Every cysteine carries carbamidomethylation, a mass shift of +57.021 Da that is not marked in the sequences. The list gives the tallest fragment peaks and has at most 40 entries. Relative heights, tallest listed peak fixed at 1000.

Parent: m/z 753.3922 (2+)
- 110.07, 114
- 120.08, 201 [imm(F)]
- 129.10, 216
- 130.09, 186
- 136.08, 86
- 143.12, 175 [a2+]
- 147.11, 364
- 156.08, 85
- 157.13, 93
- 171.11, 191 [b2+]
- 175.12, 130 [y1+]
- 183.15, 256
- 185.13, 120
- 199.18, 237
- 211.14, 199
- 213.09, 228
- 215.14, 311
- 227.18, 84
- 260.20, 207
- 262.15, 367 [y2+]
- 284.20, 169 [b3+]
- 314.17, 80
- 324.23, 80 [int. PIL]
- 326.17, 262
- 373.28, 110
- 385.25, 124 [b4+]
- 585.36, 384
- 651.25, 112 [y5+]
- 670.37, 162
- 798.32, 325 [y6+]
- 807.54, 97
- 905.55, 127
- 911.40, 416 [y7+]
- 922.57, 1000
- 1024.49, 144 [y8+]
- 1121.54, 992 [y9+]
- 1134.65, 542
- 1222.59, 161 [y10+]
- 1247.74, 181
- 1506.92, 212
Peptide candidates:
1. GLITPILFNCDSR (fairly confident, 90%)
2. GLLTPILFNCDSR (doubtful, 10%)
I/L variants: identical fragment masses.
Formula: C66H108N18O20S
Calculated monoisotopic mass: 1504.7708 Da
Precursor mass error: -0.6 ppm
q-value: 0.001

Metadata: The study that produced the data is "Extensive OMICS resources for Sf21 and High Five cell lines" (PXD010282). Species listed for the study: Spodoptera frugiperda and Trichoplusia ni. Experimental condition: strain: Sf21; material: cells; extract: tryptic peptides, high pH reversed-phase prefractionated; method: MaxQuant Andromeda peak list, HCD FTMS. The proteins had been digested by trypsin. The peak lists were processed by MaxQuant, which moves fragments of known charge to their 1+ m/z.